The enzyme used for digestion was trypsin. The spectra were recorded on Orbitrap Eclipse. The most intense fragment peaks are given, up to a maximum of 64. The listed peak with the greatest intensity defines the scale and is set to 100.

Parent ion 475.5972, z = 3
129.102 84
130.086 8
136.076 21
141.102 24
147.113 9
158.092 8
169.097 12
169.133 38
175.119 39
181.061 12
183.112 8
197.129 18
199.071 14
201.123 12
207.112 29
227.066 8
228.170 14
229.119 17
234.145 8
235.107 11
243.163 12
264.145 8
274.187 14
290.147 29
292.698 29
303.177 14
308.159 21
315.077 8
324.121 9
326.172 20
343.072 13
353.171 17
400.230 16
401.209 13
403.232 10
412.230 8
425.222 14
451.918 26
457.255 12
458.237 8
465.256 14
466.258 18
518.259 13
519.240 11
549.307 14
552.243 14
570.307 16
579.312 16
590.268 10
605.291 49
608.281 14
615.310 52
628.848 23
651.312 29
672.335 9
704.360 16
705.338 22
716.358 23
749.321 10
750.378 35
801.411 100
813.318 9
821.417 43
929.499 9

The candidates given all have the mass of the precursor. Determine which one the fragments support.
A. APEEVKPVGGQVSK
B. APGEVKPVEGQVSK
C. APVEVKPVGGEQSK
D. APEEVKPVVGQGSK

C - APVEVKPVGGEQSK. Looking at matched b and y ions, we get 4 for A, 4 for B, 11 for C and 4 for D.

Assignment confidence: 0.99
Ion assignments: y1-18 (129.102), y1-17 (130.086), a2 (141.102), y1 (147.113), b2 (169.097), y2 (234.145), internal-PVE-18 (308.159), internal-PVE (326.172), y8^2 (401.209), y13^3 (451.918), y9^2 (465.256), y11-18^2 (570.307), y11^2 (579.312), y6 (605.291), y12^2 (628.848), y7 (704.360), y8 (801.411), y9 (929.499)
Probably co-isolated: AYTPDEVR (2+), giving y1 (175.119), b2 (235.107), y2 (274.187), y3 (403.232), y4 (518.259), y5 (615.310), y6 (716.358)